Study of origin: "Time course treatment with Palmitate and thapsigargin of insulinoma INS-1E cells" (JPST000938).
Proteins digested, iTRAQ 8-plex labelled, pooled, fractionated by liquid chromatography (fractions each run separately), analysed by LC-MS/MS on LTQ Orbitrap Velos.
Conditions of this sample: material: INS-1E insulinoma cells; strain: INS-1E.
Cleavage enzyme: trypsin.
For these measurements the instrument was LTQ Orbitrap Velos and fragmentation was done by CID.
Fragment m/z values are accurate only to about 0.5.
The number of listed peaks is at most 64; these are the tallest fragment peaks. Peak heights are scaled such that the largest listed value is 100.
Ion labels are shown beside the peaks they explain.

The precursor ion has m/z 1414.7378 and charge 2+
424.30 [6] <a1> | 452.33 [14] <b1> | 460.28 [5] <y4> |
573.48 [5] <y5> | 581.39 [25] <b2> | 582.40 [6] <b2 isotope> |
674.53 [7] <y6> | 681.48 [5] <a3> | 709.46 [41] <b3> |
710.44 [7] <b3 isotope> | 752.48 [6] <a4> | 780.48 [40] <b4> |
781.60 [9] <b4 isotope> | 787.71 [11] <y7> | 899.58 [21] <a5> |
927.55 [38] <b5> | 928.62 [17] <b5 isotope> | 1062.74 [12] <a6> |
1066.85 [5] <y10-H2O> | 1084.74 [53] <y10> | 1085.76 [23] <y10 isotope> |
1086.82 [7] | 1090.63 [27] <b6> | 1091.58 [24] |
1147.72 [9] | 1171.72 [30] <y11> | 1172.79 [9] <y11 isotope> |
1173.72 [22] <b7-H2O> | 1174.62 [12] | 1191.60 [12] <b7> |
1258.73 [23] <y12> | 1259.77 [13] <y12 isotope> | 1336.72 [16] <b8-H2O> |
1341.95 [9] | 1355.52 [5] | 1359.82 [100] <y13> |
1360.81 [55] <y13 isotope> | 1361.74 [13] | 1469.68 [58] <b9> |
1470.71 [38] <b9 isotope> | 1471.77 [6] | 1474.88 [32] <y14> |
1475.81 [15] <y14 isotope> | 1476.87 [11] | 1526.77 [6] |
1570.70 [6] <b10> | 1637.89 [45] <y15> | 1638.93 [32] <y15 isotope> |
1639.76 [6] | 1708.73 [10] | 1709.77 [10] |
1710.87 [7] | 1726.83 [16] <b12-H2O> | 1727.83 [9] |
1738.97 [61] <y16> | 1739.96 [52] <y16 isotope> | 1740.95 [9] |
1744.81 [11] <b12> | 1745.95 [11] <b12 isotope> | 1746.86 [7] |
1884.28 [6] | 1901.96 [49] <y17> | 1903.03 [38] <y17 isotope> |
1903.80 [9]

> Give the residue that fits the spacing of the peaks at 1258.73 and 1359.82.
Spacing 101.09 -> threonine (T), residue mass 101.05.

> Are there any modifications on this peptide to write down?
Yes, it is modified: an iTRAQ 8-plex tag on the N-terminus.

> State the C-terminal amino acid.
Arginine [R].

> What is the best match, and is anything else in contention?
  (+304.21)-FEQAFYTYDTSSPSILTLTAIR | 99%

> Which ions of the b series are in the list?
b1, b2, b3, b4, b5, b6, b7, b9, b10 and b12.

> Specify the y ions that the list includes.
y4, y5, y6, y7, y10, y11, y12, y13, y14, y15, y16 and y17.

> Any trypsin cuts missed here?
Zero missed sites.